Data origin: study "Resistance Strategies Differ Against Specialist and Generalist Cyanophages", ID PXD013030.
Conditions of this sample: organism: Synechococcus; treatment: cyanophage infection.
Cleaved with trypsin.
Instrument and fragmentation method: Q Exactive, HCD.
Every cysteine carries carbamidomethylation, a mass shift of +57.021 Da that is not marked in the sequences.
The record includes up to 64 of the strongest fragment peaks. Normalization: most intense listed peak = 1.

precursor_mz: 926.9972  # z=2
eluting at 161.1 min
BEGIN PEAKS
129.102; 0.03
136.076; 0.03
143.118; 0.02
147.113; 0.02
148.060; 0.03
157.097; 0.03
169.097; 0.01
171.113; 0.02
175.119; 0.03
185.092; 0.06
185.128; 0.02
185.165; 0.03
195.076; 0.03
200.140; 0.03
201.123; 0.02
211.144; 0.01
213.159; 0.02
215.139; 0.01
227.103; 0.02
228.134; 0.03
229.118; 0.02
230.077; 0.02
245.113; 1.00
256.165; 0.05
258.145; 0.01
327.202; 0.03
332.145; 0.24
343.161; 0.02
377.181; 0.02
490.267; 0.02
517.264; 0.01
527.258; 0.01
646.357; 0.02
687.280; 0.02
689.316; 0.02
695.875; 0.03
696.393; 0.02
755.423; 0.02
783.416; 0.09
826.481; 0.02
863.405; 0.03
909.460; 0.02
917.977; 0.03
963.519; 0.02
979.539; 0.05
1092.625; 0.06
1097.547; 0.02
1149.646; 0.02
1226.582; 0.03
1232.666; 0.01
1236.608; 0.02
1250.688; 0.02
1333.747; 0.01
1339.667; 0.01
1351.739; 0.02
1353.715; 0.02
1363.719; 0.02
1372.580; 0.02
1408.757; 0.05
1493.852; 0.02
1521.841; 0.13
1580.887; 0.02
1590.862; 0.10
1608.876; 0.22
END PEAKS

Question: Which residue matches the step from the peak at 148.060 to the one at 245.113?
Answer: Subtraction gives 97.053, which matches the residue mass of proline (P) (97.053).

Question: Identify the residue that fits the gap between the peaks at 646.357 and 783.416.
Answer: Spacing 137.059 -> histidine (H), residue mass 137.059.

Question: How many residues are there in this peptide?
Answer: Length: 19 residues.

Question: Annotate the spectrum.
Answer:
mz,ion
148.060,y1 +E
245.113,y2 +P
332.145,y3 +S
1363.719,y14
256.165,b3 +AAI
327.202,b4 +A
490.267,b5 +Y
646.357,b7 +GV
783.416,b8 +H
979.539,b10 +PV
1092.625,b11 +I
1149.646,b12 +G
1250.688,b13 +T
1351.739,b14 +T
1408.757,b15 +G
1521.841,b16 +L
1608.876,b17 +S
227.103,y2-H2O
1232.666,b13-H2O
695.875,b15-H2O(2+)
1590.862,b17-H2O
755.423,a8
1493.852,a16
1580.887,a17
917.977,precursor-H2O(2+)
129.102,internal GV-CO
143.118,internal IG-CO
157.097,internal GV
171.113,internal IG
185.092,internal SP
185.128,internal AI
185.165,internal VI-CO
201.123,internal LS
213.159,internal VI
258.145,internal GLS
136.076,imm Y

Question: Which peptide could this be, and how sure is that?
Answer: AAIAYGVHPVIGTTGLSPE
Assignment confidence: 99%

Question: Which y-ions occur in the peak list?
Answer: y1, y2, y3 and y14.